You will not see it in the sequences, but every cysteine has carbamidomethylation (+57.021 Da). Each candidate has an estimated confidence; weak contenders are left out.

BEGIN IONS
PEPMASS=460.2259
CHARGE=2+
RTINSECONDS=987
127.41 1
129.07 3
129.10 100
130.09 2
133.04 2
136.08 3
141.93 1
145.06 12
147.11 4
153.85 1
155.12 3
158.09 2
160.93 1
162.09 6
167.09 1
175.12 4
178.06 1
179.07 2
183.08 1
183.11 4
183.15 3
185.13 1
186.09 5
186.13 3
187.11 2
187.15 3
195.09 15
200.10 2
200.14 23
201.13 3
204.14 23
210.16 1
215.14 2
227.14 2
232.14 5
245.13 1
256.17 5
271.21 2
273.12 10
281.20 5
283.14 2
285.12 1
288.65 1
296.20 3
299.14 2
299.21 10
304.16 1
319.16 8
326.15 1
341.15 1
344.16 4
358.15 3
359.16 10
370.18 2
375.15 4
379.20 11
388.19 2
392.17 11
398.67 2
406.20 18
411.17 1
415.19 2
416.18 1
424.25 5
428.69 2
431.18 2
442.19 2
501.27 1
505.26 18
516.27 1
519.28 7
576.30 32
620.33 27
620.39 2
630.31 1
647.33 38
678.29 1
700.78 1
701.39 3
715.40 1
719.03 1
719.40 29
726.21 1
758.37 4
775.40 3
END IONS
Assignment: SGQAALCGR
Match probability: 0.99
Modifications: only the fixed ones | Chemical formula: C35H62N14O13S | Explained intensity: 29% | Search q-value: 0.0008 | Order not shown by the fragments: S1-G2
Assignments: 647.33 y6, 576.30 y5, 505.26 y4, 145.06 b2, 392.17 y3, 273.12 b3, 232.14 y2, 256.17 internal AAL, 758.37 y7-NH3, 175.12 y1, 344.16 b4, 375.15 y3-NH3, 775.40 y7, 133.04 imm C(cam), 415.19 b5, 158.09 y1-NH3, 326.15 b4-H2O, 245.13 a3, 288.65 y5 2+

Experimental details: This sample is of Trichoplusia ni origin. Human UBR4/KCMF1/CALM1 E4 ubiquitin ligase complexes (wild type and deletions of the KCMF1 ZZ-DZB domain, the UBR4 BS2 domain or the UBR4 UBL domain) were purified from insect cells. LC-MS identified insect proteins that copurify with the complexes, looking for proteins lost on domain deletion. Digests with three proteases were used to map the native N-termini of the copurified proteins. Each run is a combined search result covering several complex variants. The sample: strain: High Five cells; material: purified recombinant human UBR4/KCMF1/CALM1 complex with copurified insect proteins; extract: HisTrap affinity and size-exclusion purification. For digestion, trypsin was used. Recorded with HCD fragmentation (instrument: Orbitrap Exploris 480).